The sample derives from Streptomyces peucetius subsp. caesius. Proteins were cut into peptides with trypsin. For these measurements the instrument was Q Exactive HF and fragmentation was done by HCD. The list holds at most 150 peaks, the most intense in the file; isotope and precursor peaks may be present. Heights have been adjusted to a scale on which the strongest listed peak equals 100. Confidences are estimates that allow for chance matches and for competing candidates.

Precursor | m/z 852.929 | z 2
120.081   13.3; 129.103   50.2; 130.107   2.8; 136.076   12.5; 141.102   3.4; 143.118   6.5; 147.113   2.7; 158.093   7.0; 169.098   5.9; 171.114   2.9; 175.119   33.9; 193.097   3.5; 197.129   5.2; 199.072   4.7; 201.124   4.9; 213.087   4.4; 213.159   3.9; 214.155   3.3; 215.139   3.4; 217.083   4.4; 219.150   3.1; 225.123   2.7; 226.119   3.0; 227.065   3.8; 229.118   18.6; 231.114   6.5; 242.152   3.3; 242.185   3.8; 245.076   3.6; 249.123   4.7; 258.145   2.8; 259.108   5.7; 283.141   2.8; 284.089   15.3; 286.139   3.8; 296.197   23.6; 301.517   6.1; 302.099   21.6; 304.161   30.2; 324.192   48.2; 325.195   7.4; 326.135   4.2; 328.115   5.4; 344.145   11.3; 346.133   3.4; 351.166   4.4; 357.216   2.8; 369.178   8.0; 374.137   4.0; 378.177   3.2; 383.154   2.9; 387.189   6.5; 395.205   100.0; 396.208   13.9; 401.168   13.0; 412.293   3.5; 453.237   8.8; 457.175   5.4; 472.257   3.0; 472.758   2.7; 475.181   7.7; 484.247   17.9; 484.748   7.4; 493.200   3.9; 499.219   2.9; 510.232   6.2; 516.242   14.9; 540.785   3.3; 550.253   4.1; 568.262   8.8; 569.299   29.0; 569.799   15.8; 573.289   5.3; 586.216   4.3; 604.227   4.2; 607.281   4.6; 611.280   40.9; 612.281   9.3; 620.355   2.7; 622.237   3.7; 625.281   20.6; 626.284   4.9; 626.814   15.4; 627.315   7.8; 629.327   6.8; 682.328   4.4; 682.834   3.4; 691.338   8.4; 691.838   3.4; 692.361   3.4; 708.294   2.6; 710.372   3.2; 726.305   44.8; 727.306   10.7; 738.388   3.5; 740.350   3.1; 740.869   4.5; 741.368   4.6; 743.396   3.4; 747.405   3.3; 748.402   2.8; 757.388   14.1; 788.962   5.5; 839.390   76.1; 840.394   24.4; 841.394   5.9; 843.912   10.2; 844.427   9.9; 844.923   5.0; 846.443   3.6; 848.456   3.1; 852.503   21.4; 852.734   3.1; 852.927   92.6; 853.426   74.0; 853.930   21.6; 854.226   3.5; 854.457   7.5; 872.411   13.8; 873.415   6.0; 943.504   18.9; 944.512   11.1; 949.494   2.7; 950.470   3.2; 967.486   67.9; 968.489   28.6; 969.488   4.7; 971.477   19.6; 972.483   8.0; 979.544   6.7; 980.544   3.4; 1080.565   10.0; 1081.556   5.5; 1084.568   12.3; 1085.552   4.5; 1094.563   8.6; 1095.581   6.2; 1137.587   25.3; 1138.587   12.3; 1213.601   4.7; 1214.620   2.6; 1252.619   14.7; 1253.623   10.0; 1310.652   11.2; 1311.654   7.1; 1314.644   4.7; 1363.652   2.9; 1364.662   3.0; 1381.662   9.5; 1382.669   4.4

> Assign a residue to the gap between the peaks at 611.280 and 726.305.
Observed 115.025, residue mass 115.027, matched to aspartate (D).

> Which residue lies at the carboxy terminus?
Residue: arginine (R).

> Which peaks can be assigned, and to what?
imm(Y)	136.076
int. GI-CO	143.118
y1-NH3	158.093
int. GI	171.114
y1	175.119
a2	197.129
int. DT-H2O	199.072
int. VE-CO	201.124
int. LV	213.159
int. DT	217.083
b2	225.123
int. ED-H2O	227.065
int. VE	229.118
int. IK	242.185
int. ED	245.076
int. EDG-H2O	284.089
int. DGI	286.139
a3	296.197
int. EDG	302.099
b3	324.192
b3 13C	325.195
int. VED-H2O	326.135
int. VED	344.145
int. KLD	357.216
y3-NH3	378.177
y3	395.205
y3 13C	396.208
int. VEDG	401.168
int. GIKL	412.293
b4	453.237
y8 2+	484.247
y8 2+ 13C	484.748
y4-NH3	493.200
y4	510.232
y9 2+	540.785
b5-H2O	550.253
b5	568.262
y10 2+	569.299
y10 2+ 13C	569.799
y5	611.280
y5 13C	612.281
b6	625.281
b6 13C	626.284
y11 2+	626.814
y11 2+ 13C	627.315
y12-H2O 2+	682.328
y12-H2O 2+ 13C	682.834
y12 2+	691.338
y12 2+ 13C	691.838
y6-H2O	708.294
y6	726.305
y6 13C	727.306
y13 2+	740.869
y13 2+ 13C	741.368
y7	839.390
y7 13C	840.394
y7 13C2	841.394
b8-H2O	848.456
prec 2+	852.927
prec 2+ 13C	853.426
prec 2+ 13C2	853.930
y8	967.486
y8 13C	968.489
y8 13C2	969.488
b9	979.544
b9 13C	980.544
y9	1080.565
y10	1137.587
y10 13C	1138.587
y11	1252.619
y11 13C	1253.623
b12	1310.652
b12 13C	1311.654
y12-H2O	1363.652
y12-H2O 13C	1364.662
y12	1381.662
y12 13C	1382.669

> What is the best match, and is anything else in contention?
[-17.0265]-QLVEDGIKLDTDGYR
Certainty: near certain
Next best: none

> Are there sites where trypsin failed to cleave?
Missed sites: 1, after K8.

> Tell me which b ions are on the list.
b2, b3, b4, b5, b6, b9 and b12.